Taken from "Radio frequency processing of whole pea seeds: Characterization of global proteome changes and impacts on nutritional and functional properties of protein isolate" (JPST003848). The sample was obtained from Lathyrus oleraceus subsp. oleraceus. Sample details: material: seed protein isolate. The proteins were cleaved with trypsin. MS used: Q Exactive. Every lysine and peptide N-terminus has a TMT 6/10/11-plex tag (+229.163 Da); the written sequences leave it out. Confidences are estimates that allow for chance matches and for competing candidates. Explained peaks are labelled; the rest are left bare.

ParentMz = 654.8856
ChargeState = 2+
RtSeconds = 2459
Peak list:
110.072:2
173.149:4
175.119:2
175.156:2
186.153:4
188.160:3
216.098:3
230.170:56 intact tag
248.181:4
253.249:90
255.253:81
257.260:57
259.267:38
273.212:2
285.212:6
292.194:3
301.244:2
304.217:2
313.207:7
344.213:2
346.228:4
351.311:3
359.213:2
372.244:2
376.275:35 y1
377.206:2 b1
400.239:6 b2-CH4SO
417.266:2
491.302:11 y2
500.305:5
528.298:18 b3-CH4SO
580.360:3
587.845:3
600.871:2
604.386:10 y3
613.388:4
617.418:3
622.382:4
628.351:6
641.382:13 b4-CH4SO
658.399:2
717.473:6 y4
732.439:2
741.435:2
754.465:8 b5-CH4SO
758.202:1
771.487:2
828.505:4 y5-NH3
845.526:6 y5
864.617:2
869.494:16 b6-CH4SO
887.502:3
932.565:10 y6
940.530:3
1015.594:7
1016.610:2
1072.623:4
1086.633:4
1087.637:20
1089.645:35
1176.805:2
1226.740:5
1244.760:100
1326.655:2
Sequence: M(ox)SQLLDK - 90%
Chemical formula: C51[13C]8H103N11[15N]2O17S | Mass error: +3.2 ppm | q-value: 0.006 | Source protein: Water stress and hypersensitive response domain-containing protein (KIW84_033486, A0A9D4XWR6) | Position in protein: 4-10 | Order not fixed by the main ion series: none